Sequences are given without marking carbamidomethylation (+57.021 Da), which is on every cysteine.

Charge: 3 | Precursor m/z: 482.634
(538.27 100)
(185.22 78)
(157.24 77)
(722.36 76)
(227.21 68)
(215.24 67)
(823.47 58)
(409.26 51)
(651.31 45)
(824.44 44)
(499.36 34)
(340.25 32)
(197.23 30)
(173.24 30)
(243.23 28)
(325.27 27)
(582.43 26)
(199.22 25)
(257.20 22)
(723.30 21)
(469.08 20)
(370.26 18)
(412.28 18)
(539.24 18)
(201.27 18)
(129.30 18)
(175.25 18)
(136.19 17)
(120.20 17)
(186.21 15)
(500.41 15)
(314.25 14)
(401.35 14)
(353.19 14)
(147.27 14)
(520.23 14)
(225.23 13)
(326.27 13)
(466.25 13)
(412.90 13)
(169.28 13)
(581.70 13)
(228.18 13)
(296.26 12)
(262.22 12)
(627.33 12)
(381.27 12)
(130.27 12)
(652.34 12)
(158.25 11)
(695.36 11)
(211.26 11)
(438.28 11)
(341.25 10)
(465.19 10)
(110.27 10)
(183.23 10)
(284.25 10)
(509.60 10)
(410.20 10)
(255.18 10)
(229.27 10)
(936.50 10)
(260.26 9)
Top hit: ALVPELPVQPVRK, probability 0.99
PTMs: none
Molecular formula: C67H116N18O17
Share of listed intensity explained: 25%
Cleavages seen: 8 of 12
Labelled peaks: 147.27 is y1 | 499.36 is y4 | 627.33 is y5 | 314.25 is y5^2 | 823.47 is y7 | 412.28 is y7^2 | 936.50 is y8 | 469.08 is y8^2 | 185.22 is b2 | 284.25 is b3 | 381.27 is b4 | 157.24 is a2 | 500.41 is y4+i

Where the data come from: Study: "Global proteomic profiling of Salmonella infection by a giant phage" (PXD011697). The sample was sourced from Salmonella phage SPN3US. Conditions of this sample: material: cells; medium: M9CA medium with glucose. Digested with trypsin. These spectra were measured on Orbitrap Fusion Lumos. Fragments were measured at unit resolution, so match them within 0.5 m/z.